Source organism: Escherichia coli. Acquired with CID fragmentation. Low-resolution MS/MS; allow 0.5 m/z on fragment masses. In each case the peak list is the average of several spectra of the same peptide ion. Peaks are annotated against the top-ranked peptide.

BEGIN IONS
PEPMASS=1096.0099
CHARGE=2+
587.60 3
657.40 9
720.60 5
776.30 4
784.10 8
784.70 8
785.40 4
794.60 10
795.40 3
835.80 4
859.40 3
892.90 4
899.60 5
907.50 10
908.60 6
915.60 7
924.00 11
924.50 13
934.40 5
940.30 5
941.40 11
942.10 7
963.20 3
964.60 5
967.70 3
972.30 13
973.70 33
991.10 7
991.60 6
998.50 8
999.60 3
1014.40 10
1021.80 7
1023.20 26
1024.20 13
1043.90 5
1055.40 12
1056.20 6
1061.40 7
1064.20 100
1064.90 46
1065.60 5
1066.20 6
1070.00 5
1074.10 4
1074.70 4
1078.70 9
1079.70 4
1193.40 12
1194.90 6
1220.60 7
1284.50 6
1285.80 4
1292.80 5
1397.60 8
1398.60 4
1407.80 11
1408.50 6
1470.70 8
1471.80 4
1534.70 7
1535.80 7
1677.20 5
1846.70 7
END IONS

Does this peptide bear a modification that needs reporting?
Affirmative: oxidation on M14.

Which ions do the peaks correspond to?
b6	657.40
b7-H2O	776.30
b7 or y14-H2O^2	794.60
y7	899.60
b8	907.50
b8 13C	908.60
b16^2	924.00
y17^2	972.30
b17^2	973.70
y8	998.50
y8 13C	999.60
b18^2	1023.20
b10-NH3	1061.40
b10	1078.70
b10 13C	1079.70
b11	1193.40
y11	1284.50
b12	1292.80
y12	1397.60
y12 13C	1398.60
b13	1407.80
y13	1534.70
y13 13C	1535.80
b16	1846.70

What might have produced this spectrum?
  TFHEAAHLNGDVDM(ox)YEVVK	very high

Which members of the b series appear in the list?
b6, b8, b10, b11, b12, b13, b16, b17 and b18.

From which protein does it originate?
Mannonate dehydratase (uxuA, P24215), residues 310 to 328.